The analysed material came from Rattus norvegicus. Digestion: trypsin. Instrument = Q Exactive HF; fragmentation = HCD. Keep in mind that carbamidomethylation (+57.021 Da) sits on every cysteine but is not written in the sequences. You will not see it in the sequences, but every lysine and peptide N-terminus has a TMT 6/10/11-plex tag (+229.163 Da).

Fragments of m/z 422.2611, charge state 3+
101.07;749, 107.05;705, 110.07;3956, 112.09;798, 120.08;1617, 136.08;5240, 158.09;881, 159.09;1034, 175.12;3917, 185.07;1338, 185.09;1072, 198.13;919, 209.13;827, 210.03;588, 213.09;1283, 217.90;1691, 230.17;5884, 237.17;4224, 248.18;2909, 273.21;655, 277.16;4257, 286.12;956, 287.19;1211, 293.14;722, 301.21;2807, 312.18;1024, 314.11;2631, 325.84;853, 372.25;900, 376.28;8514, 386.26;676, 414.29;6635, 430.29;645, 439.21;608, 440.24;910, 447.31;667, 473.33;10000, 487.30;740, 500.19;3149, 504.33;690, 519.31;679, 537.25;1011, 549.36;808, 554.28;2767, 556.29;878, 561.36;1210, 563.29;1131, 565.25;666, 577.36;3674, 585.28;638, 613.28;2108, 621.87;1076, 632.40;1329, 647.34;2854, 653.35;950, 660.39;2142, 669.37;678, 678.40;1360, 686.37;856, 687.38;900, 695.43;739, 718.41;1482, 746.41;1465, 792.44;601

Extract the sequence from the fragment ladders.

Precursor m/z 422.2611, charge 3+, neutral mass 1263.761 Da.

b series from the N-terminal end, starting value H+ (1.007):
b1 301.21: +300.20 = A with the terminal +229.16
b2 414.29: +113.08 = L/I
b3 577.36: +163.07 = Y
b4 678.40: +101.04 = T
b5 792.44: +114.04 = N
MH+ - H2O - last b ion: 454.32 = a gap that may be K(+229.16) + P (this step gives no order)

These steps get as far as ALYTN[gap 454.32], leaving the gaps open. Read L as L or I.

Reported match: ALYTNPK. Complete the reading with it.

454.32 Da is PK[TMT6plex], whose residues add up to 454.311.
The whole peptide comes to 1263.759 Da, against 1263.761 measured.

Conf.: 0.98
Fragment ions:
imm. Y 136.08
cleaved tag 230.17
y2 2+ 237.17
a1 273.21
b1 301.21
y1 376.28
b2 414.29
y2 473.33
a3 549.36
b3 577.36
b4-H2O 660.39
b4 678.40
b5 792.44